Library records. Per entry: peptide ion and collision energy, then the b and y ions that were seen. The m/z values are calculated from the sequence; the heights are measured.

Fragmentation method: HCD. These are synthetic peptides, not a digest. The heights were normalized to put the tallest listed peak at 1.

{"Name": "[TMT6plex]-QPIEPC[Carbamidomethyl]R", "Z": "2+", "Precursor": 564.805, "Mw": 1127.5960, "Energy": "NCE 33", "peak_list": [[358.229,1.00,"b1+"],[771.382,0.89,"y6+"],[432.202,0.68,"y3+"],[697.408,0.68,"b4+"],[175.119,0.23,"y1+"],[568.366,0.13,"b3+"],[954.492,0.06,"b6+"],[561.245,0.03,"y4+"],[386.195,0.02,"y6++"],[455.282,0.02,"b2+"],[674.329,0.02,"y5+"]]}

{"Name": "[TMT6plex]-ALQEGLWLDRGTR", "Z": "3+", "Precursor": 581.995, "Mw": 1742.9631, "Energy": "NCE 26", "peak_list": [[245.148,1.00,"y4++"],[537.296,0.38,"y9++"],[1255.688,0.26,"b9+"],[671.393,0.19,"b4+"],[785.433,0.15,"b12++"],[175.119,0.13,"y1+"],[841.498,0.13,"b6+"],[728.414,0.09,"b5+"],[301.207,0.03,"b1+"],[333.188,0.03,"y3+"],[452.243,0.03,"y7++"],[542.350,0.03,"b3+"],[1027.577,0.03,"b7+"],[414.291,0.02,"b2+"],[489.289,0.02,"y4+"],[665.847,0.02,"y11++"],[706.398,0.02,"b10++"],[722.389,0.02,"y12++"],[302.662,0.01,"y5++"],[359.204,0.01,"y6++"],[601.817,0.01,"y10++"],[717.400,0.01,"y6+"],[734.909,0.01,"b11++"]]}

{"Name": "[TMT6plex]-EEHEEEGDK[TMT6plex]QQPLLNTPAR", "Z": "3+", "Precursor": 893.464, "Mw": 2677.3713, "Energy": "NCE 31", "peak_list": [[747.951,1.00,"y11++"],[1184.490,0.50,"b8+"],[899.436,0.47,"b11++"],[881.520,0.36,"y8+"],[833.976,0.22,"y13++"],[1096.069,0.22,"y17++"],[488.255,0.19,"b2+"],[835.407,0.18,"b10++"],[963.018,0.17,"y15++"],[1252.637,0.17,"b18++"],[1160.590,0.15,"y18++"],[175.119,0.13,"y1+"],[754.357,0.13,"b4+"],[771.378,0.13,"b9++"],[898.497,0.13,"y14++"],[1012.442,0.13,"b6+"],[359.213,0.11,"b1+"],[1027.539,0.11,"y16++"],[883.399,0.10,"b5+"],[1061.047,0.10,"b14++"],[343.209,0.09,"y3+"],[1004.505,0.09,"b13++"],[1009.579,0.09,"y9+"],[1118.068,0.09,"b15++"],[625.314,0.08,"b3+"],[1137.637,0.07,"y10+"],[671.383,0.06,"y6+"],[444.257,0.05,"y4+"],[558.299,0.05,"y5+"],[805.465,0.03,"y12++"],[784.468,0.02,"y7+"],[947.963,0.02,"b12++"],[1217.119,0.02,"b17++"],[442.203,0.01,"b5++"],[592.749,0.01,"b8++"]]}

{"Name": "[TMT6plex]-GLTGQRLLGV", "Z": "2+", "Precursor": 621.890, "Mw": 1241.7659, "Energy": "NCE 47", "peak_list": [[501.323,1.00,"b3+"],[400.276,0.78,"b2+"],[287.192,0.72,"b1+"],[558.345,0.68,"b4+"],[686.403,0.56,"b5+"],[421.756,0.49,"b6++"],[175.108,0.17,"y2+"],[843.505,0.15,"y8+"],[422.256,0.14,"y8++"],[288.192,0.13,"y3+"],[401.276,0.11,"y4+"],[742.457,0.11,"y7+"],[557.377,0.10,"y5+"],[118.086,0.09,"y1+"],[478.298,0.08,"b7++"],[534.840,0.03,"b8++"],[563.351,0.03,"b9++"],[956.589,0.03,"y9+"]]}

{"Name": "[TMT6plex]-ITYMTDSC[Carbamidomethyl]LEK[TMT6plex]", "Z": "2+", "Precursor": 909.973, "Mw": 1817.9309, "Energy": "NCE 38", "peak_list": [[343.254,1.00,"b1+"],[376.276,0.98,"y1+"],[444.302,0.69,"b2+"],[607.365,0.39,"b3+"],[505.318,0.35,"y2+"],[865.465,0.35,"y5+"],[954.480,0.24,"b6+"],[738.406,0.21,"b4+"],[618.402,0.16,"y3+"],[778.433,0.09,"y4+"],[980.492,0.08,"y6+"],[1081.540,0.08,"y7+"],[839.453,0.06,"b5+"],[1041.512,0.05,"b7+"],[1212.580,0.04,"y8+"],[1314.627,0.02,"b9+"]]}

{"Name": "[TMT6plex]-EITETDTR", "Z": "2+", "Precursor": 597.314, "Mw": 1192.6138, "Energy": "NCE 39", "peak_list": [[276.167,1.00,"y2+"],[918.462,0.21,"b6+"],[359.213,0.14,"b1+"],[175.119,0.09,"y1+"],[472.297,0.07,"b2+"],[702.387,0.05,"b4+"],[573.345,0.04,"b3+"],[492.241,0.02,"y4+"],[803.435,0.02,"b5+"],[835.416,0.02,"y7+"],[722.332,0.01,"y6+"]]}

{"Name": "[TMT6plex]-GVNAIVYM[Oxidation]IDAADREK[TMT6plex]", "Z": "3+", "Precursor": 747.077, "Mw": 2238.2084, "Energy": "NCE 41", "peak_list": [[571.340,1.00,"b4+"],[684.424,0.93,"b5+"],[459.764,0.92,"y6++"],[783.493,0.64,"b6+"],[331.213,0.55,"y3++"],[500.303,0.44,"b3+"],[918.521,0.34,"y6+"],[376.276,0.28,"y1+"],[287.192,0.24,"b1+"],[386.260,0.21,"b2+"],[946.556,0.20,"b7+"],[1392.740,0.19,"b11+"],[505.318,0.17,"y2+"],[661.419,0.15,"y3+"],[1033.548,0.13,"y7+"],[573.819,0.09,"y8++"],[1146.632,0.08,"y8+"],[517.277,0.06,"y7++"],[776.446,0.05,"y4+"],[847.484,0.03,"y5+"],[388.727,0.02,"y4++"],[424.245,0.02,"y5++"],[1863.947,0.02,"b15+"]]}

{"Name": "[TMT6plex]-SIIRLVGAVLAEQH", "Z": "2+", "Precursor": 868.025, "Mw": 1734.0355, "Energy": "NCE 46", "peak_list": [[156.077,1.00,"y1+"],[430.286,0.17,"b2+"],[317.202,0.12,"b1+"],[543.370,0.11,"b3+"],[569.879,0.10,"b9++"],[520.345,0.09,"b8++"],[626.421,0.06,"b10++"],[699.471,0.06,"b4+"],[1039.682,0.05,"b8+"],[1138.751,0.04,"b9+"],[484.826,0.03,"b7++"],[661.940,0.02,"b11++"],[1251.835,0.02,"b10+"],[968.645,0.01,"b7+"],[1322.872,0.01,"b11+"],[1451.915,0.01,"b12+"]]}